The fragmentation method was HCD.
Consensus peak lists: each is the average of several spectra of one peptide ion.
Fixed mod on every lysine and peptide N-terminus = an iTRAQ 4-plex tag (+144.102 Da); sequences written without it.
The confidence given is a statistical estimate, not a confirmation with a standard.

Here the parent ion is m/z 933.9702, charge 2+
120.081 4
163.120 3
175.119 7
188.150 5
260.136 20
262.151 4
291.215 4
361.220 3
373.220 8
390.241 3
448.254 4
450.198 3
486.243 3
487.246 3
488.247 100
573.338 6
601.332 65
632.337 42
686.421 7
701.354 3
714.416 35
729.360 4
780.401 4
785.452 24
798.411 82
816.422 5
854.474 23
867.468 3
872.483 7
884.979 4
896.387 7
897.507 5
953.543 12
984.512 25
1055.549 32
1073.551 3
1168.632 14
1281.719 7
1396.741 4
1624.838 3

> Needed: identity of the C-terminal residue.
R = arginine.

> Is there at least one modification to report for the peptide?
Yes. To report: phosphorylation on S10.

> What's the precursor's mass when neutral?
By the relation M = (m/z − 1.00728) × 2, M is 1865.926 Da.

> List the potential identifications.
DLDLLASVPS(ph)PSSVSR
Posterior probability: 0.98

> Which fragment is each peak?
y1 = 175.12; y2 = 262.15; y3 = 361.22; y4 = 448.25; y6 = 632.34; y8 = 896.39; b1 = 260.14; b2 = 373.22; b3 = 488.25; b4 = 601.33; b5 = 714.42; b6 = 785.45; b7 = 872.48; y7-H3PO4 = 701.35; y8-H3PO4 = 798.41; y10-H3PO4 = 984.51; y11-H3PO4 = 1055.55; y12-H3PO4 = 1168.63; y13-H3PO4 = 1281.72; y14-H3PO4 = 1396.74; b7-H2O = 854.47; b8-H2O = 953.54; a4 = 573.34; a5 = 686.42; prec-H3PO4++ = 884.98

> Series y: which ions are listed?
y1, y2, y3, y4, y6 and y8.

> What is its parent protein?
Stromal membrane-associated protein 2 (Smap2, Q7TN29), residues 210 to 225.

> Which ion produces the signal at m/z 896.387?
Ion: y8. m/z: 896.387. Corresponds to the last 8 residues (PSPSSVSR), charge 1+.

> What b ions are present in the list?
b1, b2, b3, b4, b5, b6 and b7.